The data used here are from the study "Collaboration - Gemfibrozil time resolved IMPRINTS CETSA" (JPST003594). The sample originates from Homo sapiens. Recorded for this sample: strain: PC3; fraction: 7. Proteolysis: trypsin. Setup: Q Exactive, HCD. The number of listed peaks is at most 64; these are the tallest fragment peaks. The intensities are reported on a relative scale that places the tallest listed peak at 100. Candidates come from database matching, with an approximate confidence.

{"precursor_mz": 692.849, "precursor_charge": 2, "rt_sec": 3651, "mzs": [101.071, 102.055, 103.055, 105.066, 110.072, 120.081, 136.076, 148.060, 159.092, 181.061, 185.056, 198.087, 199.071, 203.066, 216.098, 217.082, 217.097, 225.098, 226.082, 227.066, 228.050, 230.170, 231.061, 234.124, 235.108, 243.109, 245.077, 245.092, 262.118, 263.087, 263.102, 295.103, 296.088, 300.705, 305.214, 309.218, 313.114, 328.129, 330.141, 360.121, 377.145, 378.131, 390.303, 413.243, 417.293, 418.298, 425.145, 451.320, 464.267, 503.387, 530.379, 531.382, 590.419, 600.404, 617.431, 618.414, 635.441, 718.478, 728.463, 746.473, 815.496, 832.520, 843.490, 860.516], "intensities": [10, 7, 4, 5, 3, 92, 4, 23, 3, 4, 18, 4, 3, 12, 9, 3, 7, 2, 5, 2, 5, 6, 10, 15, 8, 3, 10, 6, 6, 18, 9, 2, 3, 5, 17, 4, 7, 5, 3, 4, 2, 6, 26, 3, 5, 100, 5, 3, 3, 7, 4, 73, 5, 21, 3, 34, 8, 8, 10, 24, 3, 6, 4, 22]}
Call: [TMTpro]-LLSQNFDDE, 99%
Elemental formula: C54[13C]7H94N12[15N]2O22; Share of listed intensity explained: 80%; Bond coverage: 7 of 8; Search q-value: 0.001; Source protein: UV excision repair protein RAD23 homolog A (RAD23A, P54725); Position in protein: 355-363; Protein's organism: Homo sapiens; Order not fixed by the main ion series: F6-D7
Fragment matches:
b1	418.298
F immonium	120.081
b2	531.382
b3	618.414
a1	390.303
b4	746.473
y1	148.060
b5	860.516
b3-H2O	600.404
y2	263.087
whole tag	305.214
internal NF-CO	234.124
internal DD-CO	203.066
Q immonium	101.071
internal DD	231.061
b4-H2O	728.463
y2-H2O	245.077
internal SQ	216.098
internal FD	263.102
internal FD-CO	235.108
a4	718.478
E immonium	102.055
a2	503.387
internal NF	262.118
internal FDD	378.131
a5	832.520
a3	590.419
internal SQ-H2O	198.087
b5-NH3	843.490
internal QN	243.109
internal SQN	330.141
internal NFD	377.145